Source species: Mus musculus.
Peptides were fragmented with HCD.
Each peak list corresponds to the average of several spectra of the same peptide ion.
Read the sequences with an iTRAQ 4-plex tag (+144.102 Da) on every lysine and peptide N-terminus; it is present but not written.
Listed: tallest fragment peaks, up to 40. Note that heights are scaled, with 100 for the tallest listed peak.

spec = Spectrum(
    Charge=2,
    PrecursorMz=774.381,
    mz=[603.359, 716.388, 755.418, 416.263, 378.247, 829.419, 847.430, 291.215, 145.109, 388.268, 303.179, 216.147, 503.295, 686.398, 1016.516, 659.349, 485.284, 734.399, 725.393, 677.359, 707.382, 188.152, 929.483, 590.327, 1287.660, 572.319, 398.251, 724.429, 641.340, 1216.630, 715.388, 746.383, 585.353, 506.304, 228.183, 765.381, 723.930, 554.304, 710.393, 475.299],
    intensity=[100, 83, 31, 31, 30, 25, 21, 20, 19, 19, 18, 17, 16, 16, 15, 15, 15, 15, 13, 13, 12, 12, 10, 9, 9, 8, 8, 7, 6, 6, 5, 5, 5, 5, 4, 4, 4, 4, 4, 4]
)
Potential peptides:
1. ASLSSSST[+79.9663]PQSK (0.85)
2. ASLSSSS[+79.9663]TPQSK (0.10)
Modifications: phosphorylation on T8
Elemental formula: C55[13C]6H107N16[15N]2O26P
Theoretical neutral mass: 1546.7484 Da
Explained intensity: 64%
Cleavages seen: 10 of 11
Protein match: Disabled homolog 2 (Dab2, P98078)
Location: 322-333
Protein's organism: Mus musculus
Order taken from the database: S7-T8
Ions assigned for the first candidate: {"y_1": 291.215, "y_2": 378.247, "y_3": 506.304, "y_4": 603.359, "b_1": 216.147, "b_2": 303.179, "b_3": 416.263, "b_4": 503.295, "b_5": 590.327, "b_6": 677.359, "y_4-18": 585.353, "y_5-98": 686.398, "b_3-18": 398.251, "b_4-18": 485.284, "b_5-18": 572.319, "b_6-18": 659.349, "b_7-18": 746.383, "b_8-98": 847.430, "a_1": 188.152, "a_3": 388.268, "a_4": 475.299, "p-98^2": 725.393, "p-18^2": 765.381, "whole tag": 145.109}